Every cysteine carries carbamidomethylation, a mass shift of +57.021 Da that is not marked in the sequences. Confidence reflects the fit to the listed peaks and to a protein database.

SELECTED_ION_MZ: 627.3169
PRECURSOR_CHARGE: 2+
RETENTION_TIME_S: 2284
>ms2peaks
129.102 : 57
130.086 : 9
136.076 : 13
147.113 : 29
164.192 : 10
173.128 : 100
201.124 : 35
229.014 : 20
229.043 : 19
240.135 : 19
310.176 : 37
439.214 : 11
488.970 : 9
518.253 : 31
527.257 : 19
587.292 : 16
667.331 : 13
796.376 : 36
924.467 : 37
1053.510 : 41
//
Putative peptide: SLEKEVEEYK - 0.50 / SIEKEVEEYK - 0.50
The sequence fits with Ile and with Leu.
Fragment annotation under the best match:
y1	147.113
y2	310.176
y3	439.214
y5	667.331
y6	796.376
y7	924.467
y8	1053.510
y8 2+	527.257
b2	201.124
y1-H2O	129.102
y1-NH3	130.086
y8-H2O 2+	518.253
a2	173.128
imm Y	136.076

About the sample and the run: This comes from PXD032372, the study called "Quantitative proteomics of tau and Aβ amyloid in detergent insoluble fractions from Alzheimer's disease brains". The sample was sourced from Homo sapiens. Sample details: material: frontal cortex; clinical group: Alzheimer's disease. Digestion: trypsin. Instrument: Orbitrap Eclipse; fragmentation: HCD.